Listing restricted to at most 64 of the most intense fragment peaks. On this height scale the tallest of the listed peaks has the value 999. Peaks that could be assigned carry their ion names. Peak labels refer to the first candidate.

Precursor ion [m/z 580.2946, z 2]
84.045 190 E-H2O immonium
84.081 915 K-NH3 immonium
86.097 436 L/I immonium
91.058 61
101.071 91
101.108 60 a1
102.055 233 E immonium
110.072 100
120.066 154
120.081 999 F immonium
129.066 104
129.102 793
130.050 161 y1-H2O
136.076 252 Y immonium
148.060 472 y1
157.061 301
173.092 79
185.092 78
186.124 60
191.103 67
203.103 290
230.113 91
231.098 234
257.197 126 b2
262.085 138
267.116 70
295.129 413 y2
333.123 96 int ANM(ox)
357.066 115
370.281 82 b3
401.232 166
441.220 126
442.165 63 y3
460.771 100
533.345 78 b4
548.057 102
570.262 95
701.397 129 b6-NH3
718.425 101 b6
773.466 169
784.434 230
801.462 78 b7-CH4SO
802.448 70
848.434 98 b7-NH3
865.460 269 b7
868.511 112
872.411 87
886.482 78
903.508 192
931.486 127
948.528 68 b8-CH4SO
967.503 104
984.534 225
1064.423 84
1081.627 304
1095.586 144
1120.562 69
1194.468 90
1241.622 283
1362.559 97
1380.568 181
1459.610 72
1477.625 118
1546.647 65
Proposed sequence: KKLYANM(ox)FE [secure, 99%]
Modified residues: oxidation on M7; Elemental formula: C53H82N12O15S; Matched intensity: 46%; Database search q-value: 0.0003; From protein: Peptidyl-prolyl cis-trans isomerase FKBP4 (FKBP4, Q02790); Species: Homo sapiens; Observed mass: 1158.575 Da; Order taken from the database: A5-N6

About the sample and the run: The material is from Homo sapiens. Recorded for this sample: strain: HEK 293T cells (expression host); material: purified recombinant Sgk3 protein; extract: GluC digest. Proteolysis: Glu-C. Spectra from Q Exactive. Where isotope peaks gave a fragment's charge, it was converted to its singly charged m/z.